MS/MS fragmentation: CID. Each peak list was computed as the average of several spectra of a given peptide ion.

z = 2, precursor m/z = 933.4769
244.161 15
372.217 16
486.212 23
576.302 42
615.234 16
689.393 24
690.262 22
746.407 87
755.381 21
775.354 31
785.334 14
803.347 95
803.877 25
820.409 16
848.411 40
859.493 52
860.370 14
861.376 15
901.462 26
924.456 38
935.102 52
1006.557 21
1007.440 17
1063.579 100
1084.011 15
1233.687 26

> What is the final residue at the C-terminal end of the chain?
That is lysine (K).

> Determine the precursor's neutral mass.
1864.939 Da, calculated as (m/z − 1.00728) × 2.

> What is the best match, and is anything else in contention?
AVGEEM[Oxidation]GIGFLGLGFQPK
Match confidence: 0.99

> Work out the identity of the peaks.
y_2	244.16
y_3	372.22
b_5	486.21
y_5	576.30
b_6-H2O	615.23
y_6	689.39
b_7	690.26
y_7	746.41
y_14 2+	755.38
a_8	775.35
b_8-H2O	785.33
b_8	803.35
y_16 2+	848.41
y_8	859.49
b_9	860.37
b_9 isotope	861.38
p-CH4SO 2+	901.46
p-H2O 2+	924.46
y_9	1006.56
b_10	1007.44
y_10	1063.58
y_12	1233.69

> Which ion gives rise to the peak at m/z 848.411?
The identity of the m/z 848.411 peak is y_16 2+: the last 16 residues (GEEMGIGFLGLGFQPK), charge 2+.

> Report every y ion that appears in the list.
y2, y3, y5, y6, y7, y8, y9, y10, y12, y14 and y16.

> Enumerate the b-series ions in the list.
b5, b7, b8, b9 and b10.